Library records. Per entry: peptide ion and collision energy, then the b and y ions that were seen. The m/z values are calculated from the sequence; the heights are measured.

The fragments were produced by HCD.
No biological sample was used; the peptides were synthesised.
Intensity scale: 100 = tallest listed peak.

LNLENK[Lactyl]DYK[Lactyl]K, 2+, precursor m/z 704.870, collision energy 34
147.113 [41] y1
228.134 [100] b2
341.218 [11] b3
347.229 [52] y2
510.292 [29] y3
591.306 [3] y8(2+)
625.319 [29] y4
825.435 [18] y5
939.478 [43] y6
1068.521 [40] y7
1181.605 [34] y8
1295.648 [9] y9

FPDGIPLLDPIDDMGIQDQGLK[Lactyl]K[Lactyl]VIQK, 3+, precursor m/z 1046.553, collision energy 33
147.113 [64] y1
244.166 [24] y4(2+)
275.171 [47] y2
360.155 [16] b3
388.255 [100] y3
417.177 [26] b4
487.324 [52] y4
530.261 [87] b5
627.314 [10] b6
687.440 [63] y5
740.398 [33] b7
853.482 [49] b8
887.556 [59] y6
968.509 [77] b9
1057.662 [67] y8
1185.720 [25] y9
1300.747 [32] y10
1408.699 [30] b13
1428.806 [34] y11
1596.761 [21] b15

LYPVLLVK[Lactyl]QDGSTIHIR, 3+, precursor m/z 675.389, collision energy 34
175.119 [50] y1
213.135 [7] y3(2+)
269.677 [5] y4(2+)
277.155 [26] b2
288.203 [28] y2
320.200 [7] y5(2+)
374.207 [5] b3
392.227 [8] y7(2+)
425.262 [47] y3
513.770 [5] y9(2+)
538.346 [20] y4
613.828 [41] y10(2+)
639.394 [21] y5
663.362 [26] y11(2+)
719.904 [14] y12(2+)
726.426 [18] y6
776.446 [34] y13(2+)
783.447 [86] y7
874.507 [13] y15(2+)
898.474 [90] y8
1026.533 [100] y9
1226.649 [90] y10
1325.717 [49] y11
1438.801 [28] y12
1551.885 [10] y13

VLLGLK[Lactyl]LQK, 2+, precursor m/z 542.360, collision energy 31
147.113 [48] y1
213.160 [99] b2
275.171 [17] y2
326.244 [2] b3
351.231 [4] y5(2+)
383.265 [4] b4
388.255 [20] y3
436.284 [21] y7(2+)
496.349 [1] b5
588.372 [31] y4
696.465 [1] b6
701.456 [12] y5
758.477 [87] y6
871.561 [100] y7
984.645 [13] y8

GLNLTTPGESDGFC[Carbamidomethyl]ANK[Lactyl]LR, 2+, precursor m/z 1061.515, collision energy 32
171.113 [20] b2
175.119 [17] y1
285.156 [100] b3
288.203 [9] y2
398.240 [18] b4
488.319 [5] y3
499.287 [22] b5
600.335 [19] b6
602.362 [11] y4
673.399 [15] y5
697.388 [1] b7
713.325 [1] y12(2+)
754.409 [1] b8
883.452 [4] b9
917.917 [6] b17(2+)
970.484 [1] b10
1033.005 [1] y18(2+)
1037.520 [10] y8
1085.511 [1] b11
1142.532 [3] b12
1425.643 [3] y12
1623.743 [1] y14

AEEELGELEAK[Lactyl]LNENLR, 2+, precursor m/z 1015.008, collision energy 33
175.119 [100] y1
201.087 [37] b2
330.130 [32] b3
645.331 [32] y5
758.416 [30] y6
958.532 [33] y7
1029.569 [62] y8
1158.611 [36] y9
1271.695 [38] y10
1457.759 [86] y12

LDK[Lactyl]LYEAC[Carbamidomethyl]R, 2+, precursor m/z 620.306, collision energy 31
175.119 [58] y1
229.118 [19] b2
335.150 [2] y2
406.187 [1] y3
429.234 [100] b3
506.250 [1] y7(2+)
542.318 [8] b4
834.424 [3] b6
905.461 [1] b7
1011.493 [1] y7
1065.492 [1] b8

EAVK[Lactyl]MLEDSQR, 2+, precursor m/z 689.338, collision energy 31
175.119 [29] y1
201.087 [57] b2
300.155 [6] b3
303.178 [2] y2
390.210 [20] y3
439.705 [1] y7(2+)
494.736 [1] b8(2+)
500.271 [14] b4
505.237 [22] y4
538.252 [2] b9(2+)
539.763 [7] y8(2+)
589.298 [10] y9(2+)
631.312 [2] b5
634.279 [37] y5
744.396 [1] b6
747.363 [64] y6
878.404 [100] y7
1078.520 [39] y8
1177.588 [10] y9

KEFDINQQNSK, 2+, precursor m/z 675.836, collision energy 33
147.113 [14] y1
258.145 [14] b2
520.240 [2] b4
718.348 [7] y6
875.426 [52] b7
946.459 [69] y8
1093.527 [100] y9
1117.527 [2] b9

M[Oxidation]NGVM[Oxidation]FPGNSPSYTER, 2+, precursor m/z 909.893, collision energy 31
175.119 [43] y1
262.086 [36] b2
304.162 [7] y2
319.107 [28] b3
405.209 [13] y3
418.175 [25] b4
554.257 [14] y10(2+)
565.211 [5] b5
655.305 [1] y5
752.357 [22] y6
779.354 [1] y14(2+)
839.389 [9] y7
953.432 [8] y8
1010.454 [7] y9
1067.428 [5] b10
1107.506 [100] y10
1254.575 [20] y11
1401.610 [12] y12
1671.743 [3] y15